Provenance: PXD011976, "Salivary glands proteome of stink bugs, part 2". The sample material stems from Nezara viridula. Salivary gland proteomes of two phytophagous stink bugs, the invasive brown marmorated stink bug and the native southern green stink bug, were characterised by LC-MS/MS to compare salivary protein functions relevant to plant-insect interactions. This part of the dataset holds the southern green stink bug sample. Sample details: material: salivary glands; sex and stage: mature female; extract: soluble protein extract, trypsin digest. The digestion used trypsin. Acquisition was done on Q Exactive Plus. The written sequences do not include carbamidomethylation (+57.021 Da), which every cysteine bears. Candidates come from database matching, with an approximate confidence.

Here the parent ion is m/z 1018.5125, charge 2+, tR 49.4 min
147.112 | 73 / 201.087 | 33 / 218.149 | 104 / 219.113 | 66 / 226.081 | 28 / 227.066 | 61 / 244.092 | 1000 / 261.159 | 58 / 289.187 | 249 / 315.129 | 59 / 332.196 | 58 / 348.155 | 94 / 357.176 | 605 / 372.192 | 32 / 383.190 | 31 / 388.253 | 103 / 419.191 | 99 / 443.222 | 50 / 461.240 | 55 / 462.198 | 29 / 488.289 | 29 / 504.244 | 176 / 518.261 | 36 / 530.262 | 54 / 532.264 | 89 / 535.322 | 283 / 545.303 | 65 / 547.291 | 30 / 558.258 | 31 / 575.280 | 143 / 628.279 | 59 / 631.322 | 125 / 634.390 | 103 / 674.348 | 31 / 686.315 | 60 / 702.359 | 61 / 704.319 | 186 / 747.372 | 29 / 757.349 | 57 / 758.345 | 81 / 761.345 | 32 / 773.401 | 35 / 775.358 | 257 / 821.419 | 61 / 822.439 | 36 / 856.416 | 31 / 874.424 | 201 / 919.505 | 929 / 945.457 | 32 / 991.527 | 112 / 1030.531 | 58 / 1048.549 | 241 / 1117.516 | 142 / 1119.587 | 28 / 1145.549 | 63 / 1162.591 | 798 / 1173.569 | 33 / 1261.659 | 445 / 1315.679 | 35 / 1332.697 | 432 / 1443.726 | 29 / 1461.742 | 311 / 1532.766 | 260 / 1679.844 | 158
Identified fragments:
mz,ion
147.11,y1+
218.15,y2+
289.19,y3+
388.25,y4+
535.32,y5+
634.39,y6+
919.51,y9+
1048.55,y10+
1162.59,y11+
1261.66,y12+
1332.70,y13+
1461.74,y14+
1532.77,y15+
1679.84,y16+
244.09,b2+
357.18,b3+
504.24,b4+
575.28,b5+
704.32,b6+
775.36,b7+
874.42,b8+
1117.52,b10+
1030.53,y10-H2O+
1145.55,y11-NH3+
1315.68,y13-NH3+
1443.73,y14-H2O+
226.08,b2-H2O+
227.07,b2-NH3+
558.26,b5-NH3+
686.32,b6-H2O+
757.35,b7-H2O+
856.42,b8-H2O+
201.09,internal AE
219.11,internal FA
261.16,internal IF
332.20,internal IFA
348.16,internal FAE
419.19,internal FAEA
461.24,internal IFAE
631.32,internal PGMVFV
What it could be:
1. DQIFAEAVNEPGMVFVAAK: firm, 99%
PTMs: none | Monoisotopic mass: 2035.0085 Da | Mass error: +1.0 ppm | Matched intensity: 88% | Bond coverage: 15 of 18 | Protein match: Peptidase A1 domain-containing protein (NEZAVI_LOCUS11363, A0A9P0HI60) | Residues: 162-180 | Protein's organism: Nezara viridula | Order not fixed by the main ion series: D1-Q2, P11-M13